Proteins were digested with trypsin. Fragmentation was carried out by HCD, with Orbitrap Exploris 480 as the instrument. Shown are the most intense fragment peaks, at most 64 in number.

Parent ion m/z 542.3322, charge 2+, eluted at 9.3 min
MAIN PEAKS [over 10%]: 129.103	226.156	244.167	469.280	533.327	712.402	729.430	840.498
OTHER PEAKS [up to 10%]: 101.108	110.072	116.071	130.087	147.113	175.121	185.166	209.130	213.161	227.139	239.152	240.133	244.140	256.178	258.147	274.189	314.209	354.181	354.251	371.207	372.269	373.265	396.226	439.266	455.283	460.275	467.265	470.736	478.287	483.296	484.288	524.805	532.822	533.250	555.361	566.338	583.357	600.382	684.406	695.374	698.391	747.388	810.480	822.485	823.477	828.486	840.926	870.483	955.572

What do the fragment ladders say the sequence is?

The precursor sits at m/z 542.3322 with charge 2+, so the neutral mass is 1082.650 Da.

Starting from water plus a proton (19.018), the y series reads from the C-terminus:
y1 147.113: +128.095 = K
y2 244.167: +97.054 = P
y? 828.486: +584.319 = a gap, not read here
Subtract the last y ion from the whole peptide (MH+): 255.17 = a gap that could be R + V

b fragments, read from the N-terminus, starting with one proton (1.007):
b2 256.178: +255.171 = a gap that could be R + V
b3 371.207: +115.029 = D
b4 484.288: +113.081 = L/I
b5 583.357: +99.069 = V
b6 712.402: +129.045 = E
b7 840.498: +128.096 = K
Last b ion to whole peptide (MH+, less water): 225.15 = a gap that could be K + P

What the steps support is <255.171>DLVEKPK; they leave the rest open. I and L are not distinguished.

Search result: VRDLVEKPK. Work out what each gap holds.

VR weighs 255.170, for the gap of 255.171.
Whole peptide: calculated 1082.645 Da, measured 1082.650.

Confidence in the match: high
Fragment ions: 101.108 [imm(K)], 129.103 [y1-H2O], 130.087 [y1-NH3], 147.113 [y1], 185.166 [int. LV-CO], 213.161 [int. LV], 226.156 [y2-H2O], 227.139 [y2-NH3], 239.152 [b2-NH3], 240.133 [int. EK-H2O], 244.167 [y2], 256.178 [b2], 258.147 [int. EK], 354.181 [b3-NH3], 354.251 [y3-H2O], 371.207 [b3], 460.275 [b8-H2O^2], 467.265 [b4-NH3], 469.280 [b8^2], 483.296 [y4-H2O], 484.288 [b4], 533.327 [parent-H2O^2], 555.361 [a5], 566.338 [b5-NH3], 583.357 [b5], 684.406 [a6], 695.374 [b6-NH3], 712.402 [b6], 810.480 [y7-H2O], 822.485 [b7-H2O], 823.477 [b7-NH3], 828.486 [y7], 840.498 [b7]